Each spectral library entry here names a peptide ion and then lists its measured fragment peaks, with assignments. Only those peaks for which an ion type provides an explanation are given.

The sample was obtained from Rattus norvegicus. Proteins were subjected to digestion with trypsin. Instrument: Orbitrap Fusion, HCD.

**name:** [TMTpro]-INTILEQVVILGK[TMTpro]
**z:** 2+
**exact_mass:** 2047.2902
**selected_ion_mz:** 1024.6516
ProductMz    abundance    assignment
======================================
243.134      6            internal LE
305.214      44           intact tag
311.171      6            internal NTI-H2O
329.182      7            internal NTI
371.192      13           internal LEQ
390.304      38           a1
418.299      80           b1
442.266      7            internal NTIL
451.320      76           y1
470.261      9            internal LEQV
504.347      6            a2
508.341      100          y2
532.341      40           b2
605.394      10           a3
615.378      11           b3-H2O
621.425      75           y3
633.389      55           b3
718.478      14           a4
728.463      18           b4-H2O
734.509      56           y4
746.473      91           b4
833.578      39           y5
859.557      47           b5
932.645      15           y6
988.599      43           b6
1060.704     11           y7
1116.658     45           b7
1189.746     11           y8
1215.725     38           b8
1302.831     8            y9
1314.795     32           b9
1427.877     12           b10
Confidence: secure, 99%

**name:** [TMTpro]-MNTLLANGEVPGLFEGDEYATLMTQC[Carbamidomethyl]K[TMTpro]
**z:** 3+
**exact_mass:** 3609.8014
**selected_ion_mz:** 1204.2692
ProductMz    abundance    assignment
======================================
120.081      10           immonium F
155.081      42           internal PG
268.165      46           internal PGL
277.118      12           internal FE
301.114      11           internal NGE
305.214      35           intact tag
326.171      13           internal EVP
415.234      12           internal PGLF
436.255      30           b1
451.320      82           y1
544.276      27           internal PGLFE
550.298      20           b2
611.350      75           y2
633.334      11           b3-H2O
651.345      54           b3
722.382      10           y3-NH3
736.435      14           a4
739.409      30           y3
746.418      10           b4-H2O
764.429      100          b4
840.456      54           y4
877.513      81           b5
948.550      42           b6
971.496      46           y5
1062.593     19           b7
1084.580     15           y6
1185.629     14           y7
1231.635     13           b9-NH3
1248.657     50           b9
1256.666     10           y8
1330.702     12           b10-NH3
1347.724     32           b10
1348.727     36           b10 iso1
Confidence: secure, 99%

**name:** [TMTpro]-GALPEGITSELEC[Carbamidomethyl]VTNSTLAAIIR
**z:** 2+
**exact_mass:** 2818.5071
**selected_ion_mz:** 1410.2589
ProductMz    abundance    assignment
======================================
175.119      14           y1
284.124      9            internal PEG
288.203      4            y2
305.214      14           intact tag
334.241      4            a1
362.236      26           b1
397.207      4            internal LPEG
405.278      23           a2
433.273      93           b2
472.324      9            y4
518.362      29           a3
543.361      7            y5
546.357      100          b3
656.445      3            y6
772.452      15           b5
829.471      7            b6
830.475      7            b6 iso1
844.523      5            y8
942.557      6            b7
1059.613     8            y10
1318.715     8            y12
1401.753     6            prec-NH3++
1447.753     5            y13
1560.842     4            y14
Confidence: secure, 99%

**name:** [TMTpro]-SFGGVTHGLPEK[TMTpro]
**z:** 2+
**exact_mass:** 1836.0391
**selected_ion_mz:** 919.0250
ProductMz    abundance    assignment
======================================
305.214      36           intact tag
364.251      3            a1
392.246      23           b1
451.320      51           y1
511.320      5            a2
524.280      10           b8++
539.314      12           b2
596.336      11           b3
653.357      25           b4
677.415      100          y3
724.430      20           a5
752.425      30           b5
790.498      12           y4
825.478      5            a6
835.461      8            b6-H2O
847.520      24           y5
853.472      26           b6
910.022      5            prec-H2O++
962.537      9            a7
972.517      6            b7-H2O
984.578      16           y6
990.531      13           b7
1019.555     3            a8
1029.543     4            b8-H2O
1047.553     29           b8
1085.625     13           y7
1132.642     20           a9
1160.636     32           b9
1298.745     5            y10
1386.737     5            b11
Confidence: secure, 99%